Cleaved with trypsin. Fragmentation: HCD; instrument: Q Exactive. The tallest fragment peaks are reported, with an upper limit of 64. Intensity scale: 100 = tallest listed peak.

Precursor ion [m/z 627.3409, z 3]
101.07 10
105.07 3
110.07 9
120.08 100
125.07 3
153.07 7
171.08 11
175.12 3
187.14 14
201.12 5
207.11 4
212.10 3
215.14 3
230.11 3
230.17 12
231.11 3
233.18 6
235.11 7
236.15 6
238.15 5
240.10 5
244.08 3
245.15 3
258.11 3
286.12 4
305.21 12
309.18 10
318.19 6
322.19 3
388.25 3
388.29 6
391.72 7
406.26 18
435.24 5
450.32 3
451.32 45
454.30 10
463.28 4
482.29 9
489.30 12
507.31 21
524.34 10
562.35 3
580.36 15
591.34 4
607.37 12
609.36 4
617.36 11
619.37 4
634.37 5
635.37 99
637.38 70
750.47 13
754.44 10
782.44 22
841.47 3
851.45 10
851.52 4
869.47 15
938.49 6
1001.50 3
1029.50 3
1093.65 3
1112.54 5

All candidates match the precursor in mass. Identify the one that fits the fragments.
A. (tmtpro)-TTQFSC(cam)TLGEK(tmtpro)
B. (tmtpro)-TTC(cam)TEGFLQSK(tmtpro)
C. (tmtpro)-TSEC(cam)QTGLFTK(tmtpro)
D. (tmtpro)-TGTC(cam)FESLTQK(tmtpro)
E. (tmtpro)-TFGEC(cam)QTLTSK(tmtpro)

The answer is A, (tmtpro)-TTQFSC(cam)TLGEK(tmtpro).

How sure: 0.99
Explained peaks: 101.07 imm(Q), 120.08 imm(F), 187.14 int(TL-CO), 207.11 int(FS-CO), 212.10 int(TQ-H2O), 215.14 int(TL), 230.11 int(TQ), 235.11 int(FS), 305.21 cleaved tag, 406.26 b1, 451.32 y1, 489.30 b2-H2O, 507.31 b2, 562.35 y2-H2O, 580.36 y2, 607.37 a3, 617.36 b3-H2O, 619.37 y3-H2O, 635.37 b3, 637.38 y3, 750.47 y4, 754.44 a4, 782.44 b4, 841.47 a5, 851.52 y5, 869.47 b5, 1001.50 a6, 1029.50 b6, 1112.54 b7-H2O